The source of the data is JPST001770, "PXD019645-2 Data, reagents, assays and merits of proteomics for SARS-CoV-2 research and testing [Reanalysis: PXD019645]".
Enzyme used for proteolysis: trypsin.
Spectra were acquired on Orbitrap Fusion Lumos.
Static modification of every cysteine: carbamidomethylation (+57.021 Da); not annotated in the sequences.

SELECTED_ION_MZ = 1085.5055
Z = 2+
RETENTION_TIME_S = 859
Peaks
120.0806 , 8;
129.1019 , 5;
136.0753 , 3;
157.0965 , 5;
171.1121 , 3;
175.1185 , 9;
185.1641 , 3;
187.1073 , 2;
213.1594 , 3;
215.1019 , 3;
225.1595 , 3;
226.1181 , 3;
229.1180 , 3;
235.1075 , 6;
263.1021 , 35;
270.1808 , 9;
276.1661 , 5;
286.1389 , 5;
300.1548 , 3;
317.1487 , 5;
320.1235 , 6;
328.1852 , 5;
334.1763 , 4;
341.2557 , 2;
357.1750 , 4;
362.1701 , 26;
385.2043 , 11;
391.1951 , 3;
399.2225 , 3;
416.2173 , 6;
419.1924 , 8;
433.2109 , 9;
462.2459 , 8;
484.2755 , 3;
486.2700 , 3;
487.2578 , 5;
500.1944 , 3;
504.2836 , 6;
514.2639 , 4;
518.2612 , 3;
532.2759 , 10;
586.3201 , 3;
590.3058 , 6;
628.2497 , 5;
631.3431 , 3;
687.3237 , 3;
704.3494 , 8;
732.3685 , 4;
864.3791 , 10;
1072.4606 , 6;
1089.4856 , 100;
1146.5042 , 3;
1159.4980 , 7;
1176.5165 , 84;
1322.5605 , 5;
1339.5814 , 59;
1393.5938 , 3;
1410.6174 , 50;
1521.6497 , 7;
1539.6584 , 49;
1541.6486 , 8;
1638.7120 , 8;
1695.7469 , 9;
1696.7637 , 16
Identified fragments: 120.0806: immonium F; 129.1019: GV-CO internal; 136.0753: immonium Y; 157.0965: GV internal; 171.1121: LG internal; 175.1185: y1; 185.1641: VL-CO internal; 187.1073: DV-CO internal; 213.1594: VL internal; 215.1019: DV internal; 226.1181: PQ internal; 229.1180: VE internal; 235.1075: a2; 263.1021: b2; 270.1808: VLG internal; 276.1661: y2; 286.1389: GVE internal; 300.1548: VEA internal; 328.1852: DVL internal; 334.1763: a3; 357.1750: GVEA internal; 362.1701: b3; 385.2043: DVLG internal; 399.2225: LGVE internal; 419.1924: AYSP internal; 462.2459: y3; 500.1944: PQCN internal; 504.2836: a5; 514.2639: b5-H2O; 532.2759: b5; 590.3058: y4; 628.2497: PQCNQ internal; 631.3431: b6; 687.3237: y5-NH3; 704.3494: y5; 864.3791: y6; 1072.4606: y8-NH3; 1089.4856: y8; 1159.4980: y9-NH3; 1176.5165: y9; 1322.5605: y10-NH3; 1339.5814: y10; 1393.5938: y11-NH3; 1410.6174: y11; 1521.6497: y12-H2O; 1539.6584: y12; 1695.7469: y14; 1696.7637: y14 M+1
Candidates, best first:
1. FDVLGVEAYSPQCNQWTR (firm, 99%)
Modifications: only the fixed ones | Molecular formula: C96H140N26O30S | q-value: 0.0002 | Measured neutral mass: 2168.996 Da